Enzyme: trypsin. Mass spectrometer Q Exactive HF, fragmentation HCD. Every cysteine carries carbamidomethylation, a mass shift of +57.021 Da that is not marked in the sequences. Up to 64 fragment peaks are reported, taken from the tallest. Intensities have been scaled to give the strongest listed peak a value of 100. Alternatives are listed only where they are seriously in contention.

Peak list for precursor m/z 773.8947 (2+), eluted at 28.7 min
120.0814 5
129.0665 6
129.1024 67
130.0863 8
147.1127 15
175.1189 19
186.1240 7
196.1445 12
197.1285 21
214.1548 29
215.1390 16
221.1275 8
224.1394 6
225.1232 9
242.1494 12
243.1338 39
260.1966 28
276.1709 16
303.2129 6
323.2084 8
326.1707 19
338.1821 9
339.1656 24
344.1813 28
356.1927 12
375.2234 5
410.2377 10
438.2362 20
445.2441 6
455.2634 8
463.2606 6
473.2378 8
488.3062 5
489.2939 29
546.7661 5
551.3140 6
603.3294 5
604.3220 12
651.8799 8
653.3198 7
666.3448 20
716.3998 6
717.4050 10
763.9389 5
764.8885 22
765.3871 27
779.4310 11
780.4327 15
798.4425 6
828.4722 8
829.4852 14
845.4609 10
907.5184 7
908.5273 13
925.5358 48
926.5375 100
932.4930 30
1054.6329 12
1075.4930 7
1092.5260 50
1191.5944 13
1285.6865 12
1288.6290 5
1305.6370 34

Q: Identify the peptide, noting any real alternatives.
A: {"QINVCSQLDWKR": "99%"}

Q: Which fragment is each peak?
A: 1092.5260 [y8] | 1305.6370 [y10] | 932.4930 [y7] | 214.1548 [a2] | 489.2939 [y3] | 765.3871 [prec-NH3++] | 339.1656 [b3-NH3] | 764.8885 [prec-H2O++] | 438.2362 [b4-NH3] | 175.1189 [y1] | 1191.5944 [y9] | 242.1494 [b2] | 356.1927 [b3] | 604.3220 [y4] | 845.4609 [y6] | 717.4050 [y5] | 225.1232 [b2-NH3] | 338.1821 [b3-H2O] | 455.2634 [b4] | 653.3198 [y10++] | 1075.4930 [y8-NH3] | 303.2129 [y2] | 224.1394 [b2-H2O] | 546.7661 [y8++]

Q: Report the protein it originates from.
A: Nuclear pore complex protein Nup98-Nup96 (NUP98, P52948), residues 1415 to 1426.

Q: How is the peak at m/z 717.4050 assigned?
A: At m/z 717.4050 the ion is y5, which denotes the last 5 residues (LDWKR), charge 1+.